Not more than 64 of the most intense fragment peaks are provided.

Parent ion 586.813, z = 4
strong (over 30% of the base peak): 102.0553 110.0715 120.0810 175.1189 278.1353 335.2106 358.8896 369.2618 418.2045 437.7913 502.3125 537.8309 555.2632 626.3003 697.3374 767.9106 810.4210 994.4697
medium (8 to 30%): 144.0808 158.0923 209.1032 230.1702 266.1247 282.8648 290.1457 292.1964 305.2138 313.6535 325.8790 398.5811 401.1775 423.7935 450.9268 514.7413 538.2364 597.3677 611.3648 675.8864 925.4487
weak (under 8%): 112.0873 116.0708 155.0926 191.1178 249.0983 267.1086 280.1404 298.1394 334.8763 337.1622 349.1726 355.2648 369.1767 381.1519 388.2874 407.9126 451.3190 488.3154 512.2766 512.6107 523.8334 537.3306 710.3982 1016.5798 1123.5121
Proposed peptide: [+304.2071]-K[+304.2071]HEAFES[-18.0106]DLAAHQDR
Probability: 85%
Other contenders: -
Molecular formula: C90[13C]14H160N26[15N]4O31 | Calculated mass: 2343.2217 Da | Intensity explained: 86% | Bond coverage: 14 of 14 | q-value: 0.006 | Observed mass: 2343.223 Da | Order taken from the database: none
Fragment assignments: 175.1189 is y1; 290.1457 is y2; 418.2045 is y3; 555.2632 is y4; 278.1353 is y4++; 626.3003 is y5; 313.6535 is y5++; 697.3374 is y6; 349.1726 is y6++; 810.4210 is y7; 925.4487 is y8; 994.4697 is y9; 1123.5121 is y10; 369.2618 is b1++; 437.7913 is b2++; 292.1964 is b2+++; 502.3125 is b3++; 335.2106 is b3+++; 537.8309 is b4++; 358.8896 is b4+++; 611.3648 is b5++; 407.9126 is b5+++; 675.8864 is b6++; 450.9268 is b6+++; 710.3982 is b7++; 767.9106 is b8++; 512.2766 is b8+++; 158.0923 is y1-NH3; 401.1775 is y3-NH3; 538.2364 is y4-NH3; 209.1032 is internal AH; 249.0983 is internal HE-H2O; 266.1247 is internal HQ; 267.1086 is internal HE; 280.1404 is internal AAH; 298.1394 is internal S[-18.0106]DL; 337.1622 is internal AHQ; 369.1767 is internal S[-18.0106]DLA; 381.1519 is internal HQD; 102.0553 is immonium E; 110.0715 is immonium H; 112.0873 is immonium R-NH3; 120.0810 is immonium F; 305.2138 is cleaved tag; 512.6107 is b8+++ 13C

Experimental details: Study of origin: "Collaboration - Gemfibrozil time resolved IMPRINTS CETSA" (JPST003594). The analysed material came from Homo sapiens. Sample details: strain: PC3; fraction: 7. Proteins were cut into peptides with trypsin. Fragmentation by HCD; spectra measured on Q Exactive.